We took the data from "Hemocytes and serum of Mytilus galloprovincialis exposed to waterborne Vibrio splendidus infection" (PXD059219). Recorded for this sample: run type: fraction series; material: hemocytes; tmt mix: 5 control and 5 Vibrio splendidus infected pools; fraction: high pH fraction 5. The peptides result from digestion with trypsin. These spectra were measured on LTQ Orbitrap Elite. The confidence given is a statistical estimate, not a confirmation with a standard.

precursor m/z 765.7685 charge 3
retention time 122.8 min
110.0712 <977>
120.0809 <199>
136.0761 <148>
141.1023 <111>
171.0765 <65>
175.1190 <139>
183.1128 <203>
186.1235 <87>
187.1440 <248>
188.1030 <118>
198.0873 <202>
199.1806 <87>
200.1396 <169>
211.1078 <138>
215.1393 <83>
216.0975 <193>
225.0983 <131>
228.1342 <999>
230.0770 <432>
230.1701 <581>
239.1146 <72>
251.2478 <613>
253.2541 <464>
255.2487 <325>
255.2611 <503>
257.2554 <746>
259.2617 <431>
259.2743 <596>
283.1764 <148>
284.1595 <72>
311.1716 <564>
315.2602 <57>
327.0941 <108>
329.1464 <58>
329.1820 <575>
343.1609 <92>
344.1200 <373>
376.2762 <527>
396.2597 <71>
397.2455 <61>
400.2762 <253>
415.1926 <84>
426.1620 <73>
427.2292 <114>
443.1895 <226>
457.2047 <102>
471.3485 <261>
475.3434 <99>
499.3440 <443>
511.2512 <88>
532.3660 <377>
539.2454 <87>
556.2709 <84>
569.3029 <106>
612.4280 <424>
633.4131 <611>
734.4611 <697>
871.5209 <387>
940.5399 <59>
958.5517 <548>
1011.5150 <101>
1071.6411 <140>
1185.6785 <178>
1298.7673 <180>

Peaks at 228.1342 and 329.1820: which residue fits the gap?
For a gap of 101.0478, the match is threonine (T), with residue mass 101.0477.

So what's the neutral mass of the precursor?
In daltons, 2294.284, from (m/z − 1.00728) × 3.

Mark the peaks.
376.2762 (y1 +K[+229.1629]); 475.3434 (y2 +V); 532.3660 (y3 +G); 633.4131 (y4 +T); 734.4611 (y5 +T); 871.5209 (y6 +H); 958.5517 (y7 +S); 1071.6411 (y8 +I); 1185.6785 (y9 +N); 1298.7673 (y10 +L); 228.1342 (b2 +IN); 329.1820 (b3 +T); 940.5399 (y7-H2O); 211.1078 (b2-NH3); 311.1716 (b3-H2O); 200.1396 (a2); 187.1440 (int. TL-CO); 188.1030 (int. NT-CO); 198.0873 (int. NT-H2O); 215.1393 (int. TL); 216.0975 (int. NT); 225.0983 (int. SH); 230.0770 (int. ND); 239.1146 (int. HT); 329.1464 (int. DNV); 343.1609 (int. IND); 344.1200 (int. NDN); 443.1895 (int. NDNV); 457.2047 (int. INDN); 110.0712 (H immonium); 230.1701 (whole tag)

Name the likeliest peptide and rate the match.
INTLINDNVLNISHTTGVK[+229.1629], very strong